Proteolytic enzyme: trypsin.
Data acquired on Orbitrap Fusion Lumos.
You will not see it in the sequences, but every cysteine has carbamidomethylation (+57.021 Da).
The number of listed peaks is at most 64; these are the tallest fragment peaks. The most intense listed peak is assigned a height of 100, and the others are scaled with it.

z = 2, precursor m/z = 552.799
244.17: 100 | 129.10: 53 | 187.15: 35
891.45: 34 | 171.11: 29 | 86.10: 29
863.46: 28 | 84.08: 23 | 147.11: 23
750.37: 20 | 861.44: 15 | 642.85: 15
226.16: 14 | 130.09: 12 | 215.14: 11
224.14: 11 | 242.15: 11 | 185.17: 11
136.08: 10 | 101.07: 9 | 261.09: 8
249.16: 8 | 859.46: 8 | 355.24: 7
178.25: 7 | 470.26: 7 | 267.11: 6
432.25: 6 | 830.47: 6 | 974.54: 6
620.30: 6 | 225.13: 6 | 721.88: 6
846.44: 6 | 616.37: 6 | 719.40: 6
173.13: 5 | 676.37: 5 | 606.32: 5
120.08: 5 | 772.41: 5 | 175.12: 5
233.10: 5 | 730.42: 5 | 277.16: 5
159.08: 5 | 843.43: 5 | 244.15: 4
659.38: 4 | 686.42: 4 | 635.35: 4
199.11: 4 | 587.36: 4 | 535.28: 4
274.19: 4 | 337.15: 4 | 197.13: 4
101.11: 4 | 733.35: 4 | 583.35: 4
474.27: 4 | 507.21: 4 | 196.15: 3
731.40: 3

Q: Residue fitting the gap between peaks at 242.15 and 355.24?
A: The spacing comes out at 113.09. That corresponds to leucine or isoleucine (L/I), residue mass 113.08.

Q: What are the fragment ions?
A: 147.11 [y1]; 244.17 [y2]; 635.35 [y5]; 750.37 [y6]; 863.46 [y7]; 242.15 [b2]; 355.24 [b3]; 470.26 [b4]; 583.35 [b5]; 861.44 [b7]; 129.10 [y1-H2O]; 130.09 [y1-NH3]; 226.16 [y2-H2O]; 733.35 [y6-NH3]; 846.44 [y7-NH3]; 224.14 [b2-H2O]; 225.13 [b2-NH3]; 843.43 [b7-H2O]; 249.16 [int. LY-CO]; 277.16 [int. LY]; 507.21 [int. DLYD]; 84.08 [immonium K-NH3]; 86.10 [immonium L/I]; 101.11 [immonium K]; 136.08 [immonium Y]

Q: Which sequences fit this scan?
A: (ac)-AKIDLYDPK (almost certain, 99%)
Further peaks fit a co-eluting peptide: TLGDLASDVSK, 2+, precursor 553.29. Ions: 215.14 [b2]; 535.28 [y5]; 606.32 [y6]; 719.40 [y7]; 891.45 [y9]